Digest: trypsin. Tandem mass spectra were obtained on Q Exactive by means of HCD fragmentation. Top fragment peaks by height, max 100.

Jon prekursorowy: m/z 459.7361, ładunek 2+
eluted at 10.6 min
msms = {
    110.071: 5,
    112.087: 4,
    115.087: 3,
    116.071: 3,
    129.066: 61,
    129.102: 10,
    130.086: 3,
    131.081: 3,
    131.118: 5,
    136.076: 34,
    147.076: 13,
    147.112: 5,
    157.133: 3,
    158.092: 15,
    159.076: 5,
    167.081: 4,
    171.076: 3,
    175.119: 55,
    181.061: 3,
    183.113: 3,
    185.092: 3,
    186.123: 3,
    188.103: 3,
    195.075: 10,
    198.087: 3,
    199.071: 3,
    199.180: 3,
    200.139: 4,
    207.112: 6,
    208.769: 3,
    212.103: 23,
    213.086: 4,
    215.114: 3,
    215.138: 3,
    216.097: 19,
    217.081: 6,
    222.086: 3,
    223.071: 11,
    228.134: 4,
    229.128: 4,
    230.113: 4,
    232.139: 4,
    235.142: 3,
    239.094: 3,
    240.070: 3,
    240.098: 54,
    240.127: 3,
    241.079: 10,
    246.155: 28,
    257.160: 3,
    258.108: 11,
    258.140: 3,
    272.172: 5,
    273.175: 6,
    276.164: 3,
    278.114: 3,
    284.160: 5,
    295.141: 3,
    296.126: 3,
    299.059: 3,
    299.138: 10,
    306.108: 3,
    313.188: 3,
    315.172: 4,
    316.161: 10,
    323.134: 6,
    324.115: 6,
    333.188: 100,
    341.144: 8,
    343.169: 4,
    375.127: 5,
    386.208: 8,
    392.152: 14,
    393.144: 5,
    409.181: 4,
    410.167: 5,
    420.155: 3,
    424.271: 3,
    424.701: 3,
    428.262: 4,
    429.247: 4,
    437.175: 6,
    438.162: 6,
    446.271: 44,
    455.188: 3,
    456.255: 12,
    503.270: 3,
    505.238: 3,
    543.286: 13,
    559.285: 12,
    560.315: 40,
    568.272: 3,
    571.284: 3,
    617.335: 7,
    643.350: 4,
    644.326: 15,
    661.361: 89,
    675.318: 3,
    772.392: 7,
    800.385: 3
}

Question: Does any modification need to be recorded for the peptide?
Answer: Nope.

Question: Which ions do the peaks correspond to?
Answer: 175.119 is y1; 246.155 is y2; 333.188 is y3; 446.271 is y4; 560.315 is y5; 661.361 is y6; 258.108 is b2; 158.092 is y1-NH3; 229.128 is y2-NH3; 316.161 is y3-NH3; 428.262 is y4-H2O; 429.247 is y4-NH3; 543.286 is y5-NH3; 643.350 is y6-H2O; 772.392 is y7-NH3; 386.208 is y7-H2O²⁺; 240.098 is b2-H2O; 241.079 is b2-NH3; 341.144 is b3-H2O; 455.188 is b4-H2O; 568.272 is b5-H2O; 230.113 is a2; 131.081 is internal-SA-CO; 159.076 is internal-SA; 188.103 is internal-TN-CO; 198.087 is internal-TN-H2O; 200.139 is internal-NI-CO; 216.097 is internal-TN; 228.134 is internal-NI; 112.087 is Imm-R-NH3

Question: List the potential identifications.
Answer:
1. EQTNISAR (0.99)

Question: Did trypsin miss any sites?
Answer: It has none.

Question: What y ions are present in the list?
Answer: y1, y2, y3, y4, y5 and y6.